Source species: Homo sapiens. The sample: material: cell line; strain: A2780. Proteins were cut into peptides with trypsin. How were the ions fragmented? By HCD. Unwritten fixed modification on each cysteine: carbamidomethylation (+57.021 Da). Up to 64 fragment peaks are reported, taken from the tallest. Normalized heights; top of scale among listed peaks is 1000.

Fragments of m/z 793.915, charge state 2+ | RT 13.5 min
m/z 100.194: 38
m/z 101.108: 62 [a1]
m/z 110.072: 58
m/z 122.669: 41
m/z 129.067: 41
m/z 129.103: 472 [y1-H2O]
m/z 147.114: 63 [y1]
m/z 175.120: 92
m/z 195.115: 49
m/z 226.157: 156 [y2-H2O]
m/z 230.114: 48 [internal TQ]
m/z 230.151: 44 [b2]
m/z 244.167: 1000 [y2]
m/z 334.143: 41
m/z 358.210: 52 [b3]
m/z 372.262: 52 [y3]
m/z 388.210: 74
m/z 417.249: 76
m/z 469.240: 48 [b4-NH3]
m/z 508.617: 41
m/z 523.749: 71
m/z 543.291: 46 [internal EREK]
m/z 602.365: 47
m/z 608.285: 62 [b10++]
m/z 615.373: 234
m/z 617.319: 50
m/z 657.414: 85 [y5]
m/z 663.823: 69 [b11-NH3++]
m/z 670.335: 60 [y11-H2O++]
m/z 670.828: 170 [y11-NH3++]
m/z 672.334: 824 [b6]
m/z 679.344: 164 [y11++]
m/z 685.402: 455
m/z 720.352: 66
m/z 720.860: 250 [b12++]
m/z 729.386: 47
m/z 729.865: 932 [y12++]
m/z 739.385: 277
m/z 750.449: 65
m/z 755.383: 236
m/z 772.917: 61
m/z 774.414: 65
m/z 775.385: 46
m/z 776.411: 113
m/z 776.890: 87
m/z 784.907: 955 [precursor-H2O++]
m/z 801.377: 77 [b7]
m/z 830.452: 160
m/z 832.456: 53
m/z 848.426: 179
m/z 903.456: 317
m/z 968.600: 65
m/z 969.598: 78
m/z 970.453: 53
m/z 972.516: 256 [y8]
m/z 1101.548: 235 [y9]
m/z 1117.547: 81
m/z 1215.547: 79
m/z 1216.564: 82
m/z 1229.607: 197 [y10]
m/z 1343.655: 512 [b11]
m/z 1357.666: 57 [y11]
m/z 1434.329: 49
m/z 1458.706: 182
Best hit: KTQQEGEEREKPK, probability 99%
PTMs: none; Chemical formula: C65H111N21O25; Monoisotopic mass: 1585.8060 Da; Intensity explained: 64%; Bonds covered: 11 of 12; Protein match: Nucleolar protein 14 (NOP14, P78316); Location: 175-187; Species: Homo sapiens